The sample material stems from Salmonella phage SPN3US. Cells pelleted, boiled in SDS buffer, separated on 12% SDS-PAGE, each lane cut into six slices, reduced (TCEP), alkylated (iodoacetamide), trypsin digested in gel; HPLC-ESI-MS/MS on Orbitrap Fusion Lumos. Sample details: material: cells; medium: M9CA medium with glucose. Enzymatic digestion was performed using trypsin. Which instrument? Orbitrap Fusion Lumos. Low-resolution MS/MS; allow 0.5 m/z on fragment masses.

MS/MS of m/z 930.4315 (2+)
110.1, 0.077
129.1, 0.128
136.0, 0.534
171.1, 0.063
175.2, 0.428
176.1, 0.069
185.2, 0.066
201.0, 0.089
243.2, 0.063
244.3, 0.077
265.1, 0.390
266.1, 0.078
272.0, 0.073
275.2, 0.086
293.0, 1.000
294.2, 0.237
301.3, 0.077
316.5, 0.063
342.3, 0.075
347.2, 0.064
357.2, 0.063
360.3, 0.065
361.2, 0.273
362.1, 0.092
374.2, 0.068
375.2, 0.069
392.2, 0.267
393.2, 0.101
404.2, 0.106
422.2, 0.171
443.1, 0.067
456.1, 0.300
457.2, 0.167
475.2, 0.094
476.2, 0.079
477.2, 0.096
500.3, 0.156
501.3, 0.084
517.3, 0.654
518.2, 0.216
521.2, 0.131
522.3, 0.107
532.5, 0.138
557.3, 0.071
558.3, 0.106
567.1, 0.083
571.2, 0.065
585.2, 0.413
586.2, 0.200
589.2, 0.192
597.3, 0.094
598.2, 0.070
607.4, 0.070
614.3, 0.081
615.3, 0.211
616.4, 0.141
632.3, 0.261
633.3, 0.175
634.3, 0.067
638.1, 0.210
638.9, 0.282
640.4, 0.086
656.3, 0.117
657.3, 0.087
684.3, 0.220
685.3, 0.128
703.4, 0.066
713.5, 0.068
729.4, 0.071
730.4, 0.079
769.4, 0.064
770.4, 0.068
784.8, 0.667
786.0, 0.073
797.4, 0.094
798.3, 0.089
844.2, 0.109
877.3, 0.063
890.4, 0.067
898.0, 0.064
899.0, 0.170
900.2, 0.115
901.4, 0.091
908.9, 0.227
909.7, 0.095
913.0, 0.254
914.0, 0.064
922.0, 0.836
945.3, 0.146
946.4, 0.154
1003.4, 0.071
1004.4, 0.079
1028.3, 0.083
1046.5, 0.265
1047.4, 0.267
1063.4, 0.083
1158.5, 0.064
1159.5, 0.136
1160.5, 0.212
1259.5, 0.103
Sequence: YEYEVITTNDDRWR
Posterior probability: 0.99
Modifications: none | Precursor error: -0.1 ppm | Intensity explained: 43% | Bonds covered: 9 of 13 | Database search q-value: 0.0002 | Precursor neutral mass: 1858.848 Da
Peak assignments:
  175.2 y1
  265.1 a2
  275.2 b2-H2O
  293.0 b2
  361.2 y2
  362.1 y2 13C
  456.1 b3
  500.3 y3-NH3
  517.3 y3
  518.2 y3 13C
  532.5 y8++
  557.3 a4
  585.2 b4
  586.2 b4 13C
  614.3 y4-H2O
  615.3 y4-NH3
  632.3 y4
  656.3 a5
  684.3 b5
  685.3 b5 13C
  729.4 y5-H2O
  730.4 y5-NH3
  769.4 a6
  784.8 y12++
  797.4 b6
  1046.5 y8-NH3
  1063.4 y8